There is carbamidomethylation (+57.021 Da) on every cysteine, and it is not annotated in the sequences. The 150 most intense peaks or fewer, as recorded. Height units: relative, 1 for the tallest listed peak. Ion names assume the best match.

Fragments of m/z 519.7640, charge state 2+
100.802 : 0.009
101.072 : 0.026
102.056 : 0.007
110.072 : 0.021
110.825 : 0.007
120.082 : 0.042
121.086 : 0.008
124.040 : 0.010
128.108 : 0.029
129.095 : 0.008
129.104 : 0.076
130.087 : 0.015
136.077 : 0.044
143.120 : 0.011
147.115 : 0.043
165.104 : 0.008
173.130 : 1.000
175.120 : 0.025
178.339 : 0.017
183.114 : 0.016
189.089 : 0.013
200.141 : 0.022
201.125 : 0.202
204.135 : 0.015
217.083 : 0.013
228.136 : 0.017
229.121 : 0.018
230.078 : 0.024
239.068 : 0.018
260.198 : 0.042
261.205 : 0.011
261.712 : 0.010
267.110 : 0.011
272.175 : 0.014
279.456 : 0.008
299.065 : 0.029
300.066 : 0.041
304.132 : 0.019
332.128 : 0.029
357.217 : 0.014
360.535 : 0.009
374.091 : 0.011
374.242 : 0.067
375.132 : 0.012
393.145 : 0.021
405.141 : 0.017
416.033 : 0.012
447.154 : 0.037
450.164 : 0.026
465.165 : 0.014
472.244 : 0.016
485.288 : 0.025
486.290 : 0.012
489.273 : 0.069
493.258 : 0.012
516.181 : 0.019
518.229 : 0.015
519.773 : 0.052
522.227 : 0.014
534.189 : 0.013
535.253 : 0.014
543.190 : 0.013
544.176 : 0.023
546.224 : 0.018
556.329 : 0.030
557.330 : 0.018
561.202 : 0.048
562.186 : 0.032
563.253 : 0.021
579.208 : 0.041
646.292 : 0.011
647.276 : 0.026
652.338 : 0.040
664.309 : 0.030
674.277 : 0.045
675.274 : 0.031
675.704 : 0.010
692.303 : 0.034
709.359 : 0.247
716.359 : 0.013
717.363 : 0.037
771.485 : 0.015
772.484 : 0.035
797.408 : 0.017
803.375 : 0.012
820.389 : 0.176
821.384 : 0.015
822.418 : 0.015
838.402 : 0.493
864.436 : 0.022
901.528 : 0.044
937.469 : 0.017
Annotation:
173.130 → a2+
838.402 → y7+
709.359 → y6+
201.125 → b2+
820.389 → y7-H2O+
129.104 → y1-H2O+
489.273 → y4+
374.242 → y3+
136.077 → imm Y
147.115 → y1+
260.198 → y2+
652.338 → y5+
450.164 → internal GYDN
647.276 → b6-H2O+
230.078 → internal DN
200.141 → internal NI-CO
393.145 → internal YDN
229.121 → internal VE
228.136 → internal NI
937.469 → y8+
472.244 → y4-NH3+
183.114 → b2-H2O+
130.087 → y1-NH3+
465.165 → internal EGYD
357.217 → y3-NH3+
261.205 → y2+ 13C
102.056 → imm E
Putative peptide: TVEGYDNIK (confidence 0.99)
Molecular formula: C45H71N11O17
Explained intensity: 67%

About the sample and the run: The proteins underwent trypsin digestion. The spectra come from Orbitrap Fusion Lumos, and fragmentation was by HCD.